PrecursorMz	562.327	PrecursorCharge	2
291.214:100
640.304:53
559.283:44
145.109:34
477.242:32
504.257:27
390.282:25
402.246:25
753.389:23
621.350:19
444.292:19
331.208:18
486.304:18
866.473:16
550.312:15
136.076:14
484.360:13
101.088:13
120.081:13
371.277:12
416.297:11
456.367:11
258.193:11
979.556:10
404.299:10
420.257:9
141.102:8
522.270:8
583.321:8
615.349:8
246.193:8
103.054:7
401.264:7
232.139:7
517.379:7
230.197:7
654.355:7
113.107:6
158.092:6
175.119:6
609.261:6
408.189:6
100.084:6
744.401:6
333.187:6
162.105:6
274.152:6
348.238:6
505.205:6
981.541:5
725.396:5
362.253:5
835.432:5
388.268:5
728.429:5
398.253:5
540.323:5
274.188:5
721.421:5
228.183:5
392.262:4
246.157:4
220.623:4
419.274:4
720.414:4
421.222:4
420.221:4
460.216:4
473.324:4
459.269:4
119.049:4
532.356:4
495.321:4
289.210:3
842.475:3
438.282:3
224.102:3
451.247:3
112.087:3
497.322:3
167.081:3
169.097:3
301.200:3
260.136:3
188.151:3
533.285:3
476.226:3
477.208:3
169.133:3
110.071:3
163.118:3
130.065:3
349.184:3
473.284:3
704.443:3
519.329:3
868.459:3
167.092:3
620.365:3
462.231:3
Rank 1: [+144.1021]-LLIYGASSR, 90%
Modified residues: an iTRAQ 4-plex tag on the N-terminus
Formula: C48[13C]3H86N13[15N]O14
Calculated monoisotopic mass: 1122.6519 Da
Intensity explained: 27%
Cleavages seen: 7 of 8
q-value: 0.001
Organism: Homo sapiens
Neutral mass: 1122.639 Da
Ion assignments: 175.119 = y1 | 349.184 = y3 | 420.221 = y4 | 477.242 = y5 | 640.304 = y6 | 753.389 = y7 | 866.473 = y8 | 258.193 = b1 | 371.277 = b2 | 484.360 = b3 | 704.443 = b5 | 158.092 = y1-NH3 | 460.216 = y5-NH3 | 230.197 = a1 | 456.367 = a3 | 112.087 = R-NH3 immonium | 136.076 = Y immonium | 145.109 = whole tag

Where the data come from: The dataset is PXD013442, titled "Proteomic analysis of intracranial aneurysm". Taxon: Homo sapiens. Sample details: material: brain vessel tissue; groups in itraq mix: control and three intracranial aneurysm subgroups (pooled). Cleaved with trypsin. The instrument in this experiment was LTQ Orbitrap; ions were fragmented by HCD.